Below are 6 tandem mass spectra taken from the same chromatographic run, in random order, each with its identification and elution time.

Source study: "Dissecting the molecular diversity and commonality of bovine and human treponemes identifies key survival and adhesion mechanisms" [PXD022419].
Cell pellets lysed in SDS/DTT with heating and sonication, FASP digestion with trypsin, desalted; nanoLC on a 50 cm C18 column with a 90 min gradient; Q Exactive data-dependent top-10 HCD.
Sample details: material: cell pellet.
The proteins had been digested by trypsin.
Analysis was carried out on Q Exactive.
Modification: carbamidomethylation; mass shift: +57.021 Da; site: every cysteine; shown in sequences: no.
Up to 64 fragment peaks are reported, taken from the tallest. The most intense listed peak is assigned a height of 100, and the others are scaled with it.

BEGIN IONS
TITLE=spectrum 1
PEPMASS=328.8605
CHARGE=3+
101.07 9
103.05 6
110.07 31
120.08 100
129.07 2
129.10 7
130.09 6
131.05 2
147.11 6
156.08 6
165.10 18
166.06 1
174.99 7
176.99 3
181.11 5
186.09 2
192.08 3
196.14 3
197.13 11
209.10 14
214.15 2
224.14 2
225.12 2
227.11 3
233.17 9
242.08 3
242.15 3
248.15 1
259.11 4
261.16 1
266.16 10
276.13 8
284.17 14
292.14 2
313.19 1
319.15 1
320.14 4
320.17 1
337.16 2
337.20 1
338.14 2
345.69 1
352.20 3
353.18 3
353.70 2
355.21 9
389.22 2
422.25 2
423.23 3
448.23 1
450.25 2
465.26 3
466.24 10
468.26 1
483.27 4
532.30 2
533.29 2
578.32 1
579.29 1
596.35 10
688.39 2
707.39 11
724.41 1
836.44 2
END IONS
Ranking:
#1 LFQLQAHK | 99%
Matched peaks: 147.11 (y1); 284.17 (y2); 355.21 (y3); 483.27 (y4); 596.35 (y5); 724.41 (y6); 261.16 (b2); 389.22 (b3); 129.10 (y1-H2O); 130.09 (y1-NH3); 266.16 (y2-H2O); 337.20 (y3-H2O); 465.26 (y4-H2O); 466.24 (y4-NH3); 707.39 (y6-NH3); 233.17 (a2); 181.11 (AH-CO internal); 209.10 (AH internal); 214.15 (QL-CO internal); 242.15 (QL internal); 276.13 (FQ internal); 313.19 (LQA internal); 337.16 (QAH internal); 450.25 (LQAH internal); 110.07 (imm(H)); 120.08 (imm(F))
RT (min): 32.6

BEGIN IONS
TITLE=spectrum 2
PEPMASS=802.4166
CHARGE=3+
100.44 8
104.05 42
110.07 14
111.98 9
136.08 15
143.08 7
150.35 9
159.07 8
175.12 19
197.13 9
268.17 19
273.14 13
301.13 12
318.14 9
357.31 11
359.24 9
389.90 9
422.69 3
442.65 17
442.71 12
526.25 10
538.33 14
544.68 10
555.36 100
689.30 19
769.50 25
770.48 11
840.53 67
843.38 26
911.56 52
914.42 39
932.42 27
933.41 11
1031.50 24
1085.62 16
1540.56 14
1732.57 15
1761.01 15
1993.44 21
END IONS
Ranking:
#1 HYGPAYATAVGTMSSAATLPVALR | 99%
Matched peaks: 175.12 (y1); 359.24 (y3); 555.36 (y5); 769.50 (y7); 840.53 (y8); 911.56 (y9); 1085.62 (y11); 301.13 (b2); 526.25 (b5); 689.30 (b6); 932.42 (b9); 1031.50 (b10); 538.33 (y5-NH3); 843.38 (b8-H2O); 914.42 (b9-H2O); 273.14 (a2); 143.08 (AA internal); 159.07 (GT internal); 197.13 (PV internal); 268.17 (PVA internal); 318.14 (YGP internal); 104.05 (imm(M)); 110.07 (imm(H)); 136.08 (imm(Y))
RT (min): 62.9

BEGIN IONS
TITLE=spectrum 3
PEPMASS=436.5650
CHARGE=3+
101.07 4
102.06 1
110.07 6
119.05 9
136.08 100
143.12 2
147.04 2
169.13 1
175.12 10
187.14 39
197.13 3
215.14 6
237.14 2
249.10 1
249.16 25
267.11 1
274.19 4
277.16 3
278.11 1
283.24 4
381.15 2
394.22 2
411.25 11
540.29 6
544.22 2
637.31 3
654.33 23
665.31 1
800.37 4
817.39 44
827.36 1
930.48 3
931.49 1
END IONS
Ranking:
#1 YLTLYNEHVR | 99%
Matched peaks: 175.12 (y1); 274.19 (y2); 411.25 (y3); 540.29 (y4); 654.33 (y5); 817.39 (y6); 930.48 (y7); 277.16 (b2); 394.22 (y3-NH3); 637.31 (y5-NH3); 800.37 (y6-NH3); 249.16 (a2); 187.14 (LT-CO internal); 197.13 (LT-H2O internal); 215.14 (LT internal); 237.14 (HV internal); 249.10 (EH-H2O internal); 267.11 (EH internal); 278.11 (YN internal); 381.15 (NEH internal); 544.22 (YNEH internal); 102.06 (imm(E)); 110.07 (imm(H)); 136.08 (imm(Y))
RT (min): 39.0

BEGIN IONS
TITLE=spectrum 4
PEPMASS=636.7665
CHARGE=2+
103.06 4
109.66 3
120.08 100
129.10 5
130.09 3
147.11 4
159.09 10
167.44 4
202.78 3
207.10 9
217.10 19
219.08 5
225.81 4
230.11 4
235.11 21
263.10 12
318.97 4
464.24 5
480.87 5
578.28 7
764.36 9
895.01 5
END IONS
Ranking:
#1 FDMDWNTSEK | 99%
Matched peaks: 147.11 (y1); 464.24 (y4); 578.28 (y5); 764.36 (y6); 263.10 (b2); 129.10 (y1-H2O); 130.09 (y1-NH3); 235.11 (a2); 120.08 (imm(F)); 159.09 (imm(W))
RT (min): 50.3

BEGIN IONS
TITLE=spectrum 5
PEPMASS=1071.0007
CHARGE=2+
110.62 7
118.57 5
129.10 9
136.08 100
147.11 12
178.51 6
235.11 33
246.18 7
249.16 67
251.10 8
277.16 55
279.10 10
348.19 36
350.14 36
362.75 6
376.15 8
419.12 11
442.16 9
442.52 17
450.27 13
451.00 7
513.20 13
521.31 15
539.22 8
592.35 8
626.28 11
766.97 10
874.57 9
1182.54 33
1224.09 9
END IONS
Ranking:
#1 LYAYDYAVCEETAAAGFVK | 99%
Matched peaks: 147.11 (y1); 246.18 (y2); 450.27 (y4); 521.31 (y5); 592.35 (y6); 1182.54 (y11); 277.16 (b2); 348.19 (b3); 626.28 (b5); 129.10 (y1-H2O); 249.16 (a2); 235.11 (YA internal); 251.10 (YD-CO internal); 279.10 (YD internal); 350.14 (AYD internal); 419.12 (CEE internal); 442.16 (YDY internal); 513.20 (YAYD internal); 136.08 (imm(Y))
RT (min): 65.4

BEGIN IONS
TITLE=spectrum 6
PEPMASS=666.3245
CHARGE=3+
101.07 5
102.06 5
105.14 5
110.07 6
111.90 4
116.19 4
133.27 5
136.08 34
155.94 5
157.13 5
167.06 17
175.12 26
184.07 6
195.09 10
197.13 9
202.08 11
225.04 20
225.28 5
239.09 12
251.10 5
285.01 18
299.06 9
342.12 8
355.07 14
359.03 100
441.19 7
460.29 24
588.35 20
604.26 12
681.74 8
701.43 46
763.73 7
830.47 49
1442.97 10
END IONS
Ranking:
#1 GHM(+15.99)VYYGANSAELQTAIR | 99%
Matched peaks: 175.12 (y1); 460.29 (y4); 588.35 (y5); 701.43 (y6); 830.47 (y7); 195.09 (b2); 342.12 (b3); 441.19 (b4); 604.26 (b5); 184.07 (NS-H2O internal); 202.08 (NS internal); 101.07 (imm(Q)); 102.06 (imm(E)); 110.07 (imm(H)); 136.08 (imm(Y))
RT (min): 42.7